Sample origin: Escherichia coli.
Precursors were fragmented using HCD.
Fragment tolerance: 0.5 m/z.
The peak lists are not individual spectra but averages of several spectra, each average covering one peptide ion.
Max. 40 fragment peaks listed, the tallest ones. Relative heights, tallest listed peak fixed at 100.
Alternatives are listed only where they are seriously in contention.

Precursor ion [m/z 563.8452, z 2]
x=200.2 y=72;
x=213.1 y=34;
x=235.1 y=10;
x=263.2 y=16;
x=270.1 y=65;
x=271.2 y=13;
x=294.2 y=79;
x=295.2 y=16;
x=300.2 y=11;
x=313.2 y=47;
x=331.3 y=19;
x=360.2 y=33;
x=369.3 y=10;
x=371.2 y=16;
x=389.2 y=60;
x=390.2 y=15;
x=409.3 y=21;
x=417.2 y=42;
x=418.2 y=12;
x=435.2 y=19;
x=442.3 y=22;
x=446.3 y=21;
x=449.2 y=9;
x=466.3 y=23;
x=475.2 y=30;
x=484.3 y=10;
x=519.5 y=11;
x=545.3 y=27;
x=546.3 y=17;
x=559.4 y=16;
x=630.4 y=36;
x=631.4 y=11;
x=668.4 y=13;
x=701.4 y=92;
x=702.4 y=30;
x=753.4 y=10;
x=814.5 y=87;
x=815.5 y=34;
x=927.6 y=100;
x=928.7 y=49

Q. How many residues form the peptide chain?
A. Residues: 11.

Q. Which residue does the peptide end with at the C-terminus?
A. The residue is lysine (K).

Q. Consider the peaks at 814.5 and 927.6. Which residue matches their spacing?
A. The gap comes to 113.1. The residue that fits is leucine or isoleucine (L/I), residue mass 113.1.

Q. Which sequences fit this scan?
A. AQLLAAIDALK
Confidence: almost certain

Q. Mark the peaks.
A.
| m/z | ion |
|---|---|
| 331.3 | y3 |
| 446.3 | y4 |
| 559.4 | y5 |
| 630.4 | y6 |
| 701.4 | y7 |
| 814.5 | y8 |
| 927.6 | y9 |
| 200.2 | b2 |
| 313.2 | b3 |
| 519.5 | y10-H2O 2+ |
| 409.3 | b4-NH3 |
| 631.4 | y6 isotope |
| 702.4 | y7 isotope |
| 815.5 | y8 isotope |
| 928.7 | y9 isotope |

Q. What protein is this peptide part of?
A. Cytoplasmic alpha-amylase (amyA, P26612), residues 81 to 91.

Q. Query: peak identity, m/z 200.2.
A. m/z 200.2 corresponds to b2, i.e. the first 2 residues (AQ), charge 1+.